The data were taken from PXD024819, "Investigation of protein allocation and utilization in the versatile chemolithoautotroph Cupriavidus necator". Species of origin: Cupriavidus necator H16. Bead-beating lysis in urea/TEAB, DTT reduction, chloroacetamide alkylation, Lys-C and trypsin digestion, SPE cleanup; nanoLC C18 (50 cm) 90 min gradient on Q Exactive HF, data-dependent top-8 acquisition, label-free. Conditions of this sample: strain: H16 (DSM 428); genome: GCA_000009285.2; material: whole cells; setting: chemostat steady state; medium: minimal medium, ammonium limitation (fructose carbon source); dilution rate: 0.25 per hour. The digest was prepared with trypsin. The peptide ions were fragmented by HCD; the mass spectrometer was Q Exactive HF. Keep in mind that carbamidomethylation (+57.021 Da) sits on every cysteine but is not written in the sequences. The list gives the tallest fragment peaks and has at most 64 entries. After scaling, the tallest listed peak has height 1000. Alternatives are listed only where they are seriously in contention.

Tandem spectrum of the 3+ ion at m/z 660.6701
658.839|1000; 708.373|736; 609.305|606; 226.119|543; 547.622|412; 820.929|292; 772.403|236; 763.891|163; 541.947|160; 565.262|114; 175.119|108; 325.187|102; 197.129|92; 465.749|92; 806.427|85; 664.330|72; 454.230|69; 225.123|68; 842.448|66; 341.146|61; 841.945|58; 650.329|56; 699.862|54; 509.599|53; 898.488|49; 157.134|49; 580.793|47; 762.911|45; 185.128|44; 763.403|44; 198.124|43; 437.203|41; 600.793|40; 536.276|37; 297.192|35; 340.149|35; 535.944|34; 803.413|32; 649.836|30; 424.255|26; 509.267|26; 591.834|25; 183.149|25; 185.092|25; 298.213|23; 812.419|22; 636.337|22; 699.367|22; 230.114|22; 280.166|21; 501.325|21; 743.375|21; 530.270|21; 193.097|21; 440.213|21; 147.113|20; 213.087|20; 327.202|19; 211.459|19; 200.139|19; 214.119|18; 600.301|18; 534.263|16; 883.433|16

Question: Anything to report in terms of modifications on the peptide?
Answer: Yes, the peptide has cyclisation to pyroglutamate on the N-terminus.

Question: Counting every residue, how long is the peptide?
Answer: 17 residues.

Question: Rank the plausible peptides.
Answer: (-17.03)-QLDPQVVGTEHYEVARR
Conf.: very strong

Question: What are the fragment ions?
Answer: y_1 = 175.119; internal-DP-CO = 185.092; a_2 = 197.129; internal-PQ-CO = 198.124; internal-DP = 213.087; b_2 = 225.123; internal-PQ = 226.119; internal-PQV = 325.187; internal-QVV = 327.202; b_3 = 340.149; internal-DPQ = 341.146; internal-PQVV = 424.255; b_4 = 437.203; internal-DPQV = 440.213; internal-LDPQ = 454.230; y_7²⁺ = 465.749; y_4 = 501.325; y_8²⁺ = 530.270; y_14³⁺ = 547.622; b_5 = 565.262; y_9²⁺ = 580.793; y_10-H2O²⁺ = 600.301; y_10-NH3²⁺ = 600.793; y_10²⁺ = 609.305; a_6 = 636.337; y_11-H2O²⁺ = 649.836; y_11-NH3²⁺ = 650.329; y_11²⁺ = 658.839; b_6 = 664.330; y_12-H2O²⁺ = 699.367; y_12-NH3²⁺ = 699.862; y_12²⁺ = 708.373; b_7 = 763.403; y_13-NH3²⁺ = 763.891; y_13²⁺ = 772.403; y_14-NH3²⁺ = 812.419; y_14²⁺ = 820.929